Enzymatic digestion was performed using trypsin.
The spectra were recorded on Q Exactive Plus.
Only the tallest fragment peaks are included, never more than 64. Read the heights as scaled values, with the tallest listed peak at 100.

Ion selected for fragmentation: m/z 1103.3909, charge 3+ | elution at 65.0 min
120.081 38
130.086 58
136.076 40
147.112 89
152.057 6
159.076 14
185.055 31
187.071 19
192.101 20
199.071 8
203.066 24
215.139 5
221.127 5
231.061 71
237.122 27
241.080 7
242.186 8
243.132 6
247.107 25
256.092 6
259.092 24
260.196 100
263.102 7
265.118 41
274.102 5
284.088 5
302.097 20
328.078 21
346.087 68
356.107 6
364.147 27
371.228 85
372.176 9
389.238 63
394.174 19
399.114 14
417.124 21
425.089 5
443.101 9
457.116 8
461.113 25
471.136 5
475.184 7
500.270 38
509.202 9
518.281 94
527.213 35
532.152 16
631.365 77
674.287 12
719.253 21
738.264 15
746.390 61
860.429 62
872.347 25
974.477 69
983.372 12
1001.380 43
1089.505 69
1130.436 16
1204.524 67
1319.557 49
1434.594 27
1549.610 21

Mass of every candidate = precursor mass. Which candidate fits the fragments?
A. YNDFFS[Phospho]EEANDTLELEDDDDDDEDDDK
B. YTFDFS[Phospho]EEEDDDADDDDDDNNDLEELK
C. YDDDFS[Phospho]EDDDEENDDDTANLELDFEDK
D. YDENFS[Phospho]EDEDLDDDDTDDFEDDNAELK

(B)
Matched ions (b and y): 1 for A, 17 for B, 1 for C and 3 for D.

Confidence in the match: 0.99
Peak labels: 147.112 (y1) | 260.196 (y2) | 389.238 (y3) | 518.281 (y4) | 631.365 (y5) | 746.390 (y6) | 860.429 (y7) | 974.477 (y8) | 1089.505 (y9) | 1204.524 (y10) | 1319.557 (y11) | 1434.594 (y12) | 1549.610 (y13) | 983.372 (y17 2+) | 265.118 (b2) | 527.213 (b4) | 674.287 (b5) | 130.086 (y1-NH3) | 242.186 (y2-H2O) | 371.228 (y3-H2O) | 500.270 (y4-H2O) | 247.107 (b2-H2O) | 394.174 (b3-H2O) | 509.202 (b4-H2O) | 872.347 (b7-H3PO4) | 1001.380 (b8-H3PO4) | 1130.436 (b9-H3PO4) | 237.122 (a2) | 159.076 (int(DA-CO)) | 187.071 (int(DA)) | 203.066 (int(DD-CO)) | 215.139 (int(LE-CO)) | 231.061 (int(DD)) | 241.080 (int(EE-H2O)) | 243.132 (int(LE)) | 259.092 (int(EE)) | 263.102 (int(FD)) | 302.097 (int(DDA)) | 346.087 (int(DDD)) | 364.147 (int(TFD)) | 372.176 (int(LEE)) | 417.124 (int(DDDA)) | 461.113 (int(DDDD)) | 120.081 (immonium F) | 136.076 (immonium Y)